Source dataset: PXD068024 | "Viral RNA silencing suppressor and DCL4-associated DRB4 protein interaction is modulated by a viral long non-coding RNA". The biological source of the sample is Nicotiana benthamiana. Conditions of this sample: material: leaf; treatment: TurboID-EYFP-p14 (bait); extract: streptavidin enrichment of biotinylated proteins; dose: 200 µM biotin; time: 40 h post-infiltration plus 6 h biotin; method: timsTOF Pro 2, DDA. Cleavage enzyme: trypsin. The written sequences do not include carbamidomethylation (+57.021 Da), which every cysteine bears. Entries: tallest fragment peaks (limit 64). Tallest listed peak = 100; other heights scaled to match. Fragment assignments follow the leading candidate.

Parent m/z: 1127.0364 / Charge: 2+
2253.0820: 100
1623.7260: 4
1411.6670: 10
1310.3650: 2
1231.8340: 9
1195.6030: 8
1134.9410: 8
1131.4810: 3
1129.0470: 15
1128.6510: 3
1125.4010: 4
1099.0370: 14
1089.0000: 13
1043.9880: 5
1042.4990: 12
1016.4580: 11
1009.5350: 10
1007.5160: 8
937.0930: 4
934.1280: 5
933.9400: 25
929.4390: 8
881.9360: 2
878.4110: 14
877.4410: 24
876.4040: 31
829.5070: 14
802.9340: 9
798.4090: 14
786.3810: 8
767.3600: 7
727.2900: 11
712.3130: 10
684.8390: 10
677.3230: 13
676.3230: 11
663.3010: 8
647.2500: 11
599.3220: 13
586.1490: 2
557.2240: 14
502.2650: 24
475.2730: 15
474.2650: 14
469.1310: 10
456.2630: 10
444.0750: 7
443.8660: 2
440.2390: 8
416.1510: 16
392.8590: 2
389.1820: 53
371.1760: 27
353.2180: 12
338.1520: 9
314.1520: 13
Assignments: 676.3230 y(5)+, 1007.5160 y(8)+, 1195.6030 y(10)+, 1411.6670 y(12)+, 876.4040 y(16)++, 389.1820 b(4)+, 502.2650 b(5)+, 599.3220 b(6)+, 929.4390 b(10)+, 371.1760 b(4)-H2O+
Best candidate: GLMSLPADGSESTAFIEDWVK (0.90)
Error: -3.9 ppm | Backbone bonds with an ion: 8 of 20 | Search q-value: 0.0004 | Precursor neutral mass: 2252.058 Da | Residues whose order the peaks leave open: G1-S4, A7-G9, S12-T13, A14-I16, E17-K21